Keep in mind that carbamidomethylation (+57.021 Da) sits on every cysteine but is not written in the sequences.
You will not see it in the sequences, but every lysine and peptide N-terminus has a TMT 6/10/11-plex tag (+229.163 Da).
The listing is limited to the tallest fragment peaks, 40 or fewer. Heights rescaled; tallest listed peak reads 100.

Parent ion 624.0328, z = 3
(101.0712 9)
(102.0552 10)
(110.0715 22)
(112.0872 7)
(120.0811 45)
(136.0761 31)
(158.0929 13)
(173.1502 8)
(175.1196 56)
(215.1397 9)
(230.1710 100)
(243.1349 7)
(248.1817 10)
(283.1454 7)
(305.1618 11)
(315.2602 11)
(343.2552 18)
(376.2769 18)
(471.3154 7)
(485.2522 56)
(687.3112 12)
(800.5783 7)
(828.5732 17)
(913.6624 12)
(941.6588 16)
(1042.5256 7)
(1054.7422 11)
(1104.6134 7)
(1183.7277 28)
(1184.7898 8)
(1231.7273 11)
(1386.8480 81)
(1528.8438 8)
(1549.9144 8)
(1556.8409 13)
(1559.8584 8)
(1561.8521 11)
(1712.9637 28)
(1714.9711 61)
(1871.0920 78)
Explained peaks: Imm-Q = 101.0712, Imm-E = 102.0552, Imm-R-NH3 = 112.0872, Imm-F = 120.0811, Imm-Y = 136.0761, y1-NH3 = 158.0929, y1 = 175.1196, whole tag = 230.1710, y2-NH3 = 305.1618, a1 = 315.2602, b1 = 343.2552, b2 = 471.3154, y3 = 485.2522, y5 = 687.3112, a3 = 800.5783, b3 = 828.5732, a4 = 913.6624, b4 = 941.6588, y8 = 1042.5256, b5 = 1054.7422
Best candidate: LQKLLESDYFR
Probability: 0.99
Formula: C81[13C]8H142N18[15N]2O23
Backbone bonds with an ion: 8 of 10
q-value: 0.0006
Organism: Homo sapiens
Neutral mass: 1869.077 Da

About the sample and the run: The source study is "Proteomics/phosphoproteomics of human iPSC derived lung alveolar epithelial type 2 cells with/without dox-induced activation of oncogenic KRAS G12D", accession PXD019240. The sample was sourced from Homo sapiens. Experimental condition: strain: iPSC line with NKX2-1 GFP and SFTPC tdTomato reporters; material: iPSC-derived alveolar epithelial type 2 cells; genotype: doxycycline-inducible KRAS G12D in AAVS1; extract: whole proteome; tmt mix: doxycycline vs vehicle. Enzyme: trypsin. Instrument | Q Exactive HF-X. Charge deconvolution was applied to those fragments whose charge was readable.